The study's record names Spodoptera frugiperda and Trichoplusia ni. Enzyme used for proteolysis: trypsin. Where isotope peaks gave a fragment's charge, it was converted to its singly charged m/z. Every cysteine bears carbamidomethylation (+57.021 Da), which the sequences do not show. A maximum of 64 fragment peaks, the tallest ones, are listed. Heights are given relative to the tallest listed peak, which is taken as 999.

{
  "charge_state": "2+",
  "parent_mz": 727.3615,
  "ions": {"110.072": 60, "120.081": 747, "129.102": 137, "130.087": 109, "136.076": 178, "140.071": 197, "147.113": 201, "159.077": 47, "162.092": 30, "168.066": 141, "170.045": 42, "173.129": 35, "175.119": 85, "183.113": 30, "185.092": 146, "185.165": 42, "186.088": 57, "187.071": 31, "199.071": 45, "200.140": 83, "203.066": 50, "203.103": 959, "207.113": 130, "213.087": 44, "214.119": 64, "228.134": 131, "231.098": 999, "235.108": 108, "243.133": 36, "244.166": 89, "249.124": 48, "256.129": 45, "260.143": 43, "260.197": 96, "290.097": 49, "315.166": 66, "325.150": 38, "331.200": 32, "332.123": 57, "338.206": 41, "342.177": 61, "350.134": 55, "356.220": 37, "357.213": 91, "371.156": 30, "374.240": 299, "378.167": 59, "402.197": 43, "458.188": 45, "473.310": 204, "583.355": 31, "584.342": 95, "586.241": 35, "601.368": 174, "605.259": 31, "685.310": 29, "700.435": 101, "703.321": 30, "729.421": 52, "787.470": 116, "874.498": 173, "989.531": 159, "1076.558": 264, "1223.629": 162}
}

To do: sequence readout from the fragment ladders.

The neutral mass calculated from the precursor m/z 727.3615 and charge 2+ is 1452.708 Da.

y series, read from the C-terminus, starting from water plus a proton (19.018):
y1 147.113: +128.095 = K
y2 260.197: +113.084 = L/I
y3 374.240: +114.043 = N
y4 473.310: +99.070 = V
y5 601.368: +128.058 = Q
y6 700.435: +99.067 = V
y7 787.470: +87.035 = S
y8 874.498: +87.028 = S
y9 989.531: +115.033 = D
y10 1076.558: +87.027 = S
y11 1223.629: +147.071 = F
From the final y ion to the whole peptide (MH+): 230.09 = perhaps E + T (order unknown)

For the b series, read from the N-terminus and start from a proton (1.007):
b2 231.098: +230.091 = perhaps E + T, or M + V (order unknown)
b3 378.167: +147.069 = F

Result: <230.091>FSDSSVQVNLK, incomplete where a mass is shown. Mass does not tell L from I, so L stands for either.

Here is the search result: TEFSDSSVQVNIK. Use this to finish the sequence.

The gap of 230.091 is TE, calculated 230.090.
Whole peptide: calculated 1452.710 Da, measured 1452.708.

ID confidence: 0.99
What each peak is: 120.08 imm(F); 129.10 y1-H2O+; 130.09 y1-NH3+; 147.11 y1+; 200.14 int VQ-CO; 203.07 int SD; 203.10 a2+; 207.11 int FS-CO; 213.09 b2-H2O+; 214.12 int VN; 228.13 int VQ; 231.10 b2+; 235.11 int FS; 260.20 y2+; 290.10 int SDS; 315.17 int SVQ; 332.12 int FSD-H2O; 342.18 int QVN; 350.13 int FSD; 357.21 y3-NH3+; 374.24 y3+; 378.17 b3+; 402.20 int SSVQ; 473.31 y4+; 584.34 y5-NH3+; 601.37 y5+; 700.44 y6+; 787.47 y7+; 874.50 y8+; 989.53 y9+; 1076.56 y10+; 1223.63 y11+